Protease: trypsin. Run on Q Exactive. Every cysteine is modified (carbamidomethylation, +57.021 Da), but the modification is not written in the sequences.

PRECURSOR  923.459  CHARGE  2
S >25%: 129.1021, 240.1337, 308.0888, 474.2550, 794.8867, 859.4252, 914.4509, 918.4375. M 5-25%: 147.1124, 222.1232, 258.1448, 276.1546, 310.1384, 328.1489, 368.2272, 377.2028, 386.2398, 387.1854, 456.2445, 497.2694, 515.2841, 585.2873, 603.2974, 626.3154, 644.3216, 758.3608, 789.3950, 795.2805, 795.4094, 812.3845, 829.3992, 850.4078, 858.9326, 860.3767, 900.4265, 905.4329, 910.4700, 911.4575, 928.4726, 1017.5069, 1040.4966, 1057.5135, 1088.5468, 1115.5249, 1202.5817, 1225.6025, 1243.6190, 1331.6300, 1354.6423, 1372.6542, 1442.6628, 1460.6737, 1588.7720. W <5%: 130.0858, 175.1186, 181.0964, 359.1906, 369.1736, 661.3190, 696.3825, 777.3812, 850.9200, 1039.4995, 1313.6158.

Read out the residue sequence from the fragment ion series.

The precursor is at m/z 923.459, its charge is 2+, and its neutral mass is 1844.903 Da.

Series: y; read from: C-terminus; start: water plus a proton (19.018):
y1 147.1124: +128.0946 = K
y2 276.1546: +129.0422 = E
y3 377.2028: +101.0482 = T
y4 474.2550: +97.0522 = P
y5 603.2974: +129.0424 = E
y ion 789.3950: +186.0976 = a gap (could be W, or S + V, in either order)
y ion 918.4375: +129.0425 = E
y ion 1017.5069: +99.0694 = V
y ion 1088.5468: +71.0399 = A
y ion 1202.5817: +114.0349 = N
y ion 1331.6300: +129.0483 = E
y ion 1460.6737: +129.0437 = E
y ion 1588.7720: +128.0983 = K
Taking the last y ion from MH+ leaves 257.14 = a gap (could be E + K, or R + T, in either order)

Stepping through the b ions from the N-terminus, beginning from a proton (1.007):
b2 258.1448: +257.1375 = a gap (could be E + K, or R + T, in either order)
b3 386.2398: +128.0950 = K
b4 515.2841: +129.0443 = E
b5 644.3216: +129.0375 = E
b6 758.3608: +114.0392 = N
b7 829.3992: +71.0384 = A
b8 928.4726: +99.0734 = V
b9 1057.5135: +129.0409 = E
b11 1243.6190: +186.1055 = a gap (could be S + V, in either order)
b12 1372.6542: +129.0352 = E

Sequence with mass gaps: {257.1375}KEENAVE{186.1055}EPTEK.

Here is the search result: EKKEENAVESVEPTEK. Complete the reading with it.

Gap 257.1375 -> EK (257.138)
Gap 186.1055 -> SV (186.100)
Total: 1844.900 Da calculated, 1844.903 Da from the precursor.

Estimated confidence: secure, 99%
Annotation: 129.1021 y1-H2O, 130.0858 y1-NH3, 147.1124 y1, 240.1337 b2-H2O, 258.1448 b2, 276.1546 y2, 310.1384 int EPT-H2O, 328.1489 int EPT, 359.1906 y3-H2O, 368.2272 b3-H2O, 369.1736 int KEE-H2O, 377.2028 y3, 386.2398 b3, 387.1854 int KEE, 456.2445 y4-H2O, 474.2550 y4, 497.2694 b4-H2O, 515.2841 b4, 585.2873 y5-H2O, 603.2974 y5, 626.3154 b5-H2O, 644.3216 b5, 758.3608 b6, 789.3950 y7, 794.8867 y14²⁺, 812.3845 b7-NH3, 829.3992 b7, 850.4078 b15²⁺, 858.9326 y15²⁺, 900.4265 y8-H2O, 910.4700 b8-H2O, 914.4509 p-H2O²⁺, 918.4375 y8, 928.4726 b8, 1017.5069 y9, 1039.4995 b9-H2O, 1040.4966 b9-NH3, 1057.5135 b9, 1088.5468 y10, 1202.5817 y11, 1225.6025 b11-H2O, 1243.6190 b11, 1313.6158 y12-H2O, 1331.6300 y12, 1354.6423 b12-H2O, 1372.6542 b12, 1442.6628 y13-H2O, 1460.6737 y13, 1588.7720 y14